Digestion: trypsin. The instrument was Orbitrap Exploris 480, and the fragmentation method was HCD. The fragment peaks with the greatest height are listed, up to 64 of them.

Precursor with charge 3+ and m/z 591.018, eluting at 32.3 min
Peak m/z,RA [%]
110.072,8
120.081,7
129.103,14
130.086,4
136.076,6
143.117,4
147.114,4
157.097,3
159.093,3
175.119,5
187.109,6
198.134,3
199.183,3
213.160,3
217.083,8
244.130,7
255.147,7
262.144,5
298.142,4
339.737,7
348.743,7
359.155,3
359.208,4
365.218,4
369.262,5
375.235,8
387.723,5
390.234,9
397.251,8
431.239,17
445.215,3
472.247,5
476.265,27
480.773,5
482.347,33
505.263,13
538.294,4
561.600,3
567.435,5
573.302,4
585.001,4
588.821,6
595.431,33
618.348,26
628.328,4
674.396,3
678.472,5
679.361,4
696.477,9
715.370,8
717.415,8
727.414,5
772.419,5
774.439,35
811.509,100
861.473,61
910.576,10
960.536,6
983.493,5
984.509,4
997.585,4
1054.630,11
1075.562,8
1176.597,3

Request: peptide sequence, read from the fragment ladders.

The neutral mass calculated from the precursor m/z 591.018 and charge 3+ is 1770.032 Da.

In the y series, reading runs from the C-terminus and begins at water plus a proton (19.018):
y1 147.114: +128.096 = K
y2 262.144: +115.030 = D
y3 390.234: +128.090 = K
y4 505.263: +115.029 = D
y5 618.348: +113.085 = L/I
y6 717.415: +99.067 = V
y7 774.439: +57.024 = G
y8 861.473: +87.034 = S
y9 960.536: +99.063 = V
y10 1075.562: +115.026 = D
y11 1176.597: +101.035 = T
Subtracting the last y ion from MH+: 594.44 = a stretch of undetermined residues

Series: b; read from: N-terminus; start: a proton (1.007):
b ion 369.262: +368.255 = a stretch of undetermined residues
b ion 482.347: +113.085 = L/I
b ion 595.431: +113.084 = L/I
b ion 696.477: +101.046 = T
b ion 811.509: +115.032 = D
b ion 910.576: +99.067 = V
b ion 1054.630: +144.054 = a gap consistent with G + S

From these steps alone: <368.255>LLTDVSGVLDKDK. L stands for leucine or isoleucine, which have the same mass.

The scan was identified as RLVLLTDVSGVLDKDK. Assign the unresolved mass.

Gap 368.255 -> RLV (368.254)
Calculated mass 1770.025 Da; observed 1770.032 Da.

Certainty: 99%
Annotated peaks: y1-H2O at 129.103 | y1-NH3 at 130.086 | y1 at 147.114 | int. GV at 157.097 | y3-NH3 2+ at 187.109 | int. LV at 213.160 | int. TD at 217.083 | y2-H2O at 244.130 | y2 at 262.144 | b6-H2O 2+ at 339.737 | b6 2+ at 348.743 | int. DKD at 359.155 | y6 2+ at 359.208 | b3 at 369.262 | y7 2+ at 387.723 | y3 at 390.234 | b7-H2O 2+ at 397.251 | y8 2+ at 431.239 | y9 2+ at 480.773 | b4 at 482.347 | y4 at 505.263 | y10 2+ at 538.294 | a5 at 567.435 | y11 2+ at 588.821 | b5 at 595.431 | y5 at 618.348 | b6-H2O at 678.472 | b6 at 696.477 | y6 at 717.415 | y7 at 774.439 | b7 at 811.509 | y8 at 861.473 | b8 at 910.576 | y9 at 960.536 | b10 at 1054.630 | y10 at 1075.562 | y11 at 1176.597